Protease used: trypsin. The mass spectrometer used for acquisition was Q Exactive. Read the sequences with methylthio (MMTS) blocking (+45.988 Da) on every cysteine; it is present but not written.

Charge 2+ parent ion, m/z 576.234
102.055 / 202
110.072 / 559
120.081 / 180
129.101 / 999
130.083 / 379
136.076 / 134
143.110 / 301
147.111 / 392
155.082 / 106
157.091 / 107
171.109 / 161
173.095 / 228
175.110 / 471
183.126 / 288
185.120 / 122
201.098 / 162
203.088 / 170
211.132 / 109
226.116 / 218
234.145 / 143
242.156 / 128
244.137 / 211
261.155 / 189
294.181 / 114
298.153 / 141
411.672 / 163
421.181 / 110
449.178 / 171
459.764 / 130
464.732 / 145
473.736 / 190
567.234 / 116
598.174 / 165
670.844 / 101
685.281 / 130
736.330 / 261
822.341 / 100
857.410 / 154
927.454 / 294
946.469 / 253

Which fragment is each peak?
102.055 = a1 | 110.072 = imm. H | 120.081 = imm. F | 129.101 = y1-H2O | 147.111 = y1 | 173.095 = a2 | 261.155 = y2 | 411.672 = y6(2+) | 449.178 = b4-H2O | 567.234 = parent-H2O(2+) | 598.174 = b5-H2O | 685.281 = y5 | 822.341 = y6

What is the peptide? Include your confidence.
EAEHCFQNK
Match confidence: high

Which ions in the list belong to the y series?
y1, y2, y5 and y6.